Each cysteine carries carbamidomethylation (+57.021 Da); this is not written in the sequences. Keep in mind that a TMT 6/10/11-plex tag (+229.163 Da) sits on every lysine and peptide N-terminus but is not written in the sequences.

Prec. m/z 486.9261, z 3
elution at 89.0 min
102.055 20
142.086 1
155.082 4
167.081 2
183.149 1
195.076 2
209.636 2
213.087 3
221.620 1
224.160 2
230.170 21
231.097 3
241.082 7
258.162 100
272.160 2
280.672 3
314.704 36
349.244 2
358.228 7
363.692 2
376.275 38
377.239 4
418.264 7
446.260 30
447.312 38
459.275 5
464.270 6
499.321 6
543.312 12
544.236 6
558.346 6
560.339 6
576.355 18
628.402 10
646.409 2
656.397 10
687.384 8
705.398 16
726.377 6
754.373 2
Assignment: FS[Phospho]PIEEAK
Match confidence: confident, 99%
Modified residues: phosphorylation on S2
Chemical formula: C58[13C]8H106N11[15N]2O21P
Matched intensity: 52%
Bonds covered: 6 of 7
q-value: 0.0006
Species: Mus musculus
Order taken from the database: P3-I4
Peak annotations:
y2 447.312
y1 376.275
b2-H3PO4 446.260
whole tag 230.170
Imm-E 102.055
y3 576.355
y4 705.398
b3-H3PO4 543.312
b4-H3PO4 656.397
y4-H2O 687.384
y3-H2O 558.346
a4 726.377
b2 544.236
b1 377.239
a1 349.244
y2²⁺ 224.160
b4 754.373

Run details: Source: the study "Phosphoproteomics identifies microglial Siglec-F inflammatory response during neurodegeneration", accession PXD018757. The sample analysed here came from Mus musculus. The sample: method: TMT labelled, phosphopeptide enrichment, LC-MS/MS. The protease here was trypsin. Fragmented using HCD.